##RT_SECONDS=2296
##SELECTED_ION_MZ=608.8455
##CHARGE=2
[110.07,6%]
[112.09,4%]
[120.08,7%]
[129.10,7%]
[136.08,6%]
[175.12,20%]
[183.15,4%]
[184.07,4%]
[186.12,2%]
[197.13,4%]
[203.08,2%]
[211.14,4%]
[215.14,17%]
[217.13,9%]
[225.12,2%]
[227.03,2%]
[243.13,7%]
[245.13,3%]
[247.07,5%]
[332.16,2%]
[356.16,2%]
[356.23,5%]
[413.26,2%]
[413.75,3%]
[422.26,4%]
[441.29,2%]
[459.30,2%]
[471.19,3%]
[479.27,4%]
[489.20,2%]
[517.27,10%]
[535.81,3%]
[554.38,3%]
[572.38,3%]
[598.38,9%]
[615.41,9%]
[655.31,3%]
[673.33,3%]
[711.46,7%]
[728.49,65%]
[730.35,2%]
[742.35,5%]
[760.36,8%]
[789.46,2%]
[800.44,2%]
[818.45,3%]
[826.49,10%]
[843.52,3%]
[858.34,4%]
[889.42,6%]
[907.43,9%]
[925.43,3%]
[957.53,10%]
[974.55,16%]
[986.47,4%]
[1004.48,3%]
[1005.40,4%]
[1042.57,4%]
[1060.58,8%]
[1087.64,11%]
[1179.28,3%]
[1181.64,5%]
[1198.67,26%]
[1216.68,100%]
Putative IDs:
* ELMDLGKVRR 0.99
Monoisotopic mass: 1215.6758 Da; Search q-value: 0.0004; Measured neutral mass: 1215.676 Da; Order not fixed by the main ion series: G6-R9
Peak annotations:
R-NH3 immonium 112.09
y1 175.12
internal GK 186.12
a2 215.14
b2-H2O 225.12
b2 243.13
internal MD 247.07
b3-H2O 356.16
y6-NH3²⁺ 356.23
y3-NH3 413.26
y7-NH3²⁺ 413.75
y7²⁺ 422.26
internal GKVR 441.29
b4-H2O 471.19
y8-NH3²⁺ 479.27
b4 489.20
y9-NH3²⁺ 535.81
y5-NH3 598.38
y5 615.41
y6-NH3 711.46
y6 728.49
y7-NH3 826.49
y7 843.52
y8-NH3 957.53
y8 974.55
b9 1042.57
y9 1087.64
prec 1216.68

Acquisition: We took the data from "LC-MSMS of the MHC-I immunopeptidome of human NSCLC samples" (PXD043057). Source organism: Homo sapiens. The sample: material: lung tumor tissue; clinical group: non-small cell lung carcinoma; extract: MHC class I immunoprecipitation (W6/32), eluted peptides. A protease was not used on the sample before the peptides were measured. Data acquired on orbitrap.